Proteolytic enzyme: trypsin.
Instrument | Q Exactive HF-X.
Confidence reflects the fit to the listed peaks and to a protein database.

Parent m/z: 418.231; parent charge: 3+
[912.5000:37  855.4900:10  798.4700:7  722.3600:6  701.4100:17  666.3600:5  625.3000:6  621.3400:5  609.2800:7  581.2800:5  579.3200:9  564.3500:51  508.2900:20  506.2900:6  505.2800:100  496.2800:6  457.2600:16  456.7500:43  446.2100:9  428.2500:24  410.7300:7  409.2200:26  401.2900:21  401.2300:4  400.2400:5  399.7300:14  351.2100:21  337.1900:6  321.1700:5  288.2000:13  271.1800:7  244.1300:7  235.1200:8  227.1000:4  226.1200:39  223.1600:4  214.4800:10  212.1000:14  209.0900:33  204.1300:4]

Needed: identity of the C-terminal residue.
The residue is arginine (R).

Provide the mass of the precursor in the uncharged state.
The m/z less the proton mass (1.00728), all multiplied by 3, is 1251.671 Da.

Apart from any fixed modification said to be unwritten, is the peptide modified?
No, none to report.

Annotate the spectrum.
226.12 = b2-H2O, 227.10 = b2-NH3, 235.12 = int. PH, 244.13 = b2, 271.18 = y2-NH3, 288.20 = y2, 337.19 = y9+++, 351.21 = y5++, 399.73 = y6++, 401.29 = y3, 428.25 = y7++, 456.75 = y8++, 505.28 = y9++, 564.35 = y4, 609.28 = int. PGGPHY, 701.41 = y5, 798.47 = y6, 855.49 = y7, 912.50 = y8

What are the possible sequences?
DKPGGPHYILR - very strong